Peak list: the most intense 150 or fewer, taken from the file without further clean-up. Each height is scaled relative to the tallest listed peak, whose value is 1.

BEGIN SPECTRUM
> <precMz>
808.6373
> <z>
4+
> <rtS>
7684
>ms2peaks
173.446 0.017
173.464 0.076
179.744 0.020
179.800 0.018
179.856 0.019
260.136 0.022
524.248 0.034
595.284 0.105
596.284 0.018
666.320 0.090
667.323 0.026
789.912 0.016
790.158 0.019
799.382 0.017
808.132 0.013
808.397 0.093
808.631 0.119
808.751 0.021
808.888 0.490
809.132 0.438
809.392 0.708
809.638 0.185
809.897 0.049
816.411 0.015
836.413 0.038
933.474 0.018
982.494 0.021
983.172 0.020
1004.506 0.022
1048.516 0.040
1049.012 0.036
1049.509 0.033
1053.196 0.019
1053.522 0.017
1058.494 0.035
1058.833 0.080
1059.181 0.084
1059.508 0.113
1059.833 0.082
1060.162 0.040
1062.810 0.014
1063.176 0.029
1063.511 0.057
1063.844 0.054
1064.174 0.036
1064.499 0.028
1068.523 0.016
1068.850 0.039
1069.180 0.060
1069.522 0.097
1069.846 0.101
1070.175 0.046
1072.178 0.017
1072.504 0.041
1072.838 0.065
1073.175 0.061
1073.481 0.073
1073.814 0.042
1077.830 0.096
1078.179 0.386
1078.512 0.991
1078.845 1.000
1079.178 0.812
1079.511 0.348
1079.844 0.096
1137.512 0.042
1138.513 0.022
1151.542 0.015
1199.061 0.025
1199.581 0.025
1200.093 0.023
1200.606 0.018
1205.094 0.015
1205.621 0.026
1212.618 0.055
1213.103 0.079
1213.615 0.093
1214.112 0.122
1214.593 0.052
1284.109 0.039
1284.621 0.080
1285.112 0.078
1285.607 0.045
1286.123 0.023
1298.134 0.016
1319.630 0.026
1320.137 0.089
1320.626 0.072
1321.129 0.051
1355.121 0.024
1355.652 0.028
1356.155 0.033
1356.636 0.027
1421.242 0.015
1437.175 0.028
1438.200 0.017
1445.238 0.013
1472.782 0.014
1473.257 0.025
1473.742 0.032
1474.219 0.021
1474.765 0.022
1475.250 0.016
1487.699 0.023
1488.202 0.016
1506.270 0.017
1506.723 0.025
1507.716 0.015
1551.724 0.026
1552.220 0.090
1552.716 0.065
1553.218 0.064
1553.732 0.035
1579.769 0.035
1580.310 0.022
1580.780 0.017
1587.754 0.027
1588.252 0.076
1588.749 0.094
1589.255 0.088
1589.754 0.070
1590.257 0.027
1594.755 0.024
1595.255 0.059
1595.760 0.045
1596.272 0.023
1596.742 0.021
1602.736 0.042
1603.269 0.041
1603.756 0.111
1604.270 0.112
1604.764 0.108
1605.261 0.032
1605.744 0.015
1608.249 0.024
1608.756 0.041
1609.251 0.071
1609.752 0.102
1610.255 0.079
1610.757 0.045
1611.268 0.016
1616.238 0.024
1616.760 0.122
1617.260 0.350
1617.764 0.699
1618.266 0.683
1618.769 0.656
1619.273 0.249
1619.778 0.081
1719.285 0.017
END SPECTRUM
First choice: DC[Carbamidomethyl]FIVYQGHHGDVGAPMADVILPGAAYTEK
Assignment confidence: 0.90
Chemical formula: C144H215N37O44S2
Error: +1.1 ppm
Matched intensity: 8%
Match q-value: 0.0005
Source protein: NADH-ubiquinone oxidoreductase 75 kDa subunit, mitochondrial (Ndufs1, Q91VD9)
Location: 563-592
Protein's organism: Mus musculus
Precursor neutral mass: 3230.520 Da
Order not fixed by the main ion series: D1-H9, H10-I21, L22-G24, Y27-T28
Annotation: prec++++ (808.631); z5 (595.284); c29++ isotope (1552.220); z6 (666.320); c24++ isotope (1284.621); c24++ 2nd isotope (1285.112); c29++ 2nd isotope (1552.716); c29++ 3rd isotope (1553.218); c24++ 3rd isotope (1285.607); c9 (1137.512); z21++ (1048.516); c24++ (1284.109); y8 (836.413); z21++ isotope (1049.012); z4 (524.248); z21++ 2nd isotope (1049.509); c29++ (1551.724); c25++ (1319.630); z6 isotope (667.323); c9 isotope (1138.513); z2 (260.136); z5 isotope (596.284); z9 (933.474)

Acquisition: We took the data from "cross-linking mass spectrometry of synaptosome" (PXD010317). The sample was obtained from Mus musculus. Recorded for this sample: run type: fraction series; strain: C57BL/6; material: hippocampus; extract: synaptosome fraction; treatment: DSSO cross-linking; fraction: SCX fraction 17. Enzyme used for proteolysis: trypsin. Instrument used: LTQ Orbitrap Elite. Fragmentation used: ETD.